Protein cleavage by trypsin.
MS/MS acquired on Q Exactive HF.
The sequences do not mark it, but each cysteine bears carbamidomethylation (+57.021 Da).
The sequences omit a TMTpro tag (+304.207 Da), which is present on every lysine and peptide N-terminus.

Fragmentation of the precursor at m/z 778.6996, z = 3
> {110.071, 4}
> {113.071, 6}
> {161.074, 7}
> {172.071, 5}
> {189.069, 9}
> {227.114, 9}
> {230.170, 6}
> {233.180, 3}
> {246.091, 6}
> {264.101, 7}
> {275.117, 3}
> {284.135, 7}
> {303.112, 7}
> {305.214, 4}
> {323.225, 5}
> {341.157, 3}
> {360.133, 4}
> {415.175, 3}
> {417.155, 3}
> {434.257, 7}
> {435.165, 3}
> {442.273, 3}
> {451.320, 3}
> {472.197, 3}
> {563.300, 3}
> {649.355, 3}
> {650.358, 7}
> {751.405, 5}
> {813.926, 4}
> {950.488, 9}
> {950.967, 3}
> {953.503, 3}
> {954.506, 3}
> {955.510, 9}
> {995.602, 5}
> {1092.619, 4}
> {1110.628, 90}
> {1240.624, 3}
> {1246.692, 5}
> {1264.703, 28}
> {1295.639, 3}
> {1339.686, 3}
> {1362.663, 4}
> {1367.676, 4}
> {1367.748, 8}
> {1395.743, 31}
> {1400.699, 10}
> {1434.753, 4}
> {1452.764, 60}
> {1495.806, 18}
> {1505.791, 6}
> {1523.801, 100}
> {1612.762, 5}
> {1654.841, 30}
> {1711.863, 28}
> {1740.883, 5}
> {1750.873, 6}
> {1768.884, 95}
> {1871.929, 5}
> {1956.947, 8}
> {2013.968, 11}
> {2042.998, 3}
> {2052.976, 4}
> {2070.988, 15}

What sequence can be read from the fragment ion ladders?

The 3+ precursor at m/z 778.6996 corresponds to a neutral mass of 2333.077 Da.

b series, N-terminal end first, starting from the mass of a proton (1.007):
b1 434.257: +433.250 = E with the terminal +304.21
b2 563.300: +129.043 = E
b3 995.602: +432.302 = K(+304.21)
b4 1110.628: +115.026 = D
b6 1264.703: +154.075 = a gap (could be G + P, in either order)
b7 1395.743: +131.040 = M
b8 1452.764: +57.021 = G
b9 1523.801: +71.037 = A
b10 1654.841: +131.040 = M
b11 1711.863: +57.022 = G
b12 1768.884: +57.021 = G
b14 1956.947: +188.063 = a gap (could be G + M, or S + T, in either order)
b15 2013.968: +57.021 = G
b16 2070.988: +57.020 = G
The gap from the last b ion to the whole peptide (MH+, less water) is 245.09, which corresponds to a gap (could be M + N, in either order)

Combined: EEKD(154.075 Da)MGAMGG(188.063 Da)GG(245.09 Da). These steps give only the mass of each gap.

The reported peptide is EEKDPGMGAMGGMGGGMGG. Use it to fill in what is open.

154.075 = PG (calculated 154.074)
188.063 = MG (calculated 188.062)
245.09 = MGG (calculated 245.083)
Total: 2333.077 Da calculated, 2333.077 Da from the precursor.

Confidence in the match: secure
Explained peaks:
int(GM-CO): 161.074
int(GGG): 172.071
int(GM): 189.069
y3-H2O: 246.091
y3: 264.101
y4-H2O: 303.112
intact tag: 305.214
b1: 434.257
y6: 435.165
b2: 563.300
b3: 995.602
b4-H2O: 1092.619
b4: 1110.628
b6-H2O: 1246.692
b6: 1264.703
a7: 1367.748
b7: 1395.743
b8-H2O: 1434.753
b8: 1452.764
a9: 1495.806
b9-H2O: 1505.791
b9: 1523.801
b10: 1654.841
b11: 1711.863
a12: 1740.883
b12-H2O: 1750.873
b12: 1768.884
b14: 1956.947
b15: 2013.968
a16: 2042.998
b16-H2O: 2052.976
b16: 2070.988